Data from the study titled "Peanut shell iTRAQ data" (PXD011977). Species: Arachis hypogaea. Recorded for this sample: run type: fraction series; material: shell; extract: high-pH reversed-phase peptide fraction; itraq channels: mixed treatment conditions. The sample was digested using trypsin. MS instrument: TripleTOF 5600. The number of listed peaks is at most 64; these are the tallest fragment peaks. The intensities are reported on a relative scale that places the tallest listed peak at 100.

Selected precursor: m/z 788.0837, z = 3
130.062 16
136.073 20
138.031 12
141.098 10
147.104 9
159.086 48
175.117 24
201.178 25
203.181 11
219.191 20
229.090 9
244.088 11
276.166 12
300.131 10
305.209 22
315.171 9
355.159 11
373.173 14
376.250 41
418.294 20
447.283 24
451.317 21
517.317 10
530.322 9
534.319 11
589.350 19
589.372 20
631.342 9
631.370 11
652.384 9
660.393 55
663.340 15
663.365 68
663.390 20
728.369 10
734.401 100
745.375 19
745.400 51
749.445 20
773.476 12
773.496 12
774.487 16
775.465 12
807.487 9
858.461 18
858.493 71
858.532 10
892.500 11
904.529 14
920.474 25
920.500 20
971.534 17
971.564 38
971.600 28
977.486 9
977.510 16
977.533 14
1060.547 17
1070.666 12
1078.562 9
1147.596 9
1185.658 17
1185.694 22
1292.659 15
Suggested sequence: (itraq8)-AATDAWGTVDVLINNAGITR
Match confidence: confident, 99%
Molecular formula: C96[13C]7H168N29[15N]O33 | Monoisotopic mass: 2361.2595 Da | Error: -12.8 ppm | Backbone bonds with an ion: 16 of 19 | Measured neutral mass: 2361.229 Da | Order taken from the database: T3-D4, A16-I18
Peak labels:
130.062 16 unassigned
136.073 20 unassigned
138.031 12 unassigned
141.098 10 unassigned
147.104 9 unassigned
159.086 48 unassigned
175.117 24 y1
201.178 25 unassigned
203.181 11 unassigned
219.191 20 unassigned
229.090 9 unassigned
244.088 11 unassigned
276.166 12 y2
300.131 10 int. NNA
305.209 22 unassigned
315.171 9 unassigned
355.159 11 unassigned
373.173 14 int. GTVD
376.250 41 b1
418.294 20 unassigned
447.283 24 b2
451.317 21 unassigned
517.317 10 y5
530.322 9 b3-H2O
534.319 11 unassigned
589.350 19 unassigned
589.372 20 unassigned
631.342 9 y6
631.370 11 unassigned
652.384 9 unassigned
660.393 55 unassigned
663.340 15 unassigned
663.365 68 b4
663.390 20 unassigned
728.369 10 y7-NH3
734.401 100 b5
745.375 19 unassigned
745.400 51 y7
749.445 20 unassigned
773.476 12 unassigned
773.496 12 unassigned
774.487 16 unassigned
775.465 12 unassigned
807.487 9 unassigned
858.461 18 unassigned
858.493 71 y8
858.532 10 unassigned
892.500 11 unassigned
904.529 14 unassigned
920.474 25 b6
920.500 20 unassigned
971.534 17 unassigned
971.564 38 y9
971.600 28 unassigned
977.486 9 unassigned
977.510 16 b7
977.533 14 unassigned
1060.547 17 b8-H2O
1070.666 12 unassigned
1078.562 9 b8
1147.596 9 unassigned
1185.658 17 y11
1185.694 22 unassigned
1292.659 15 b10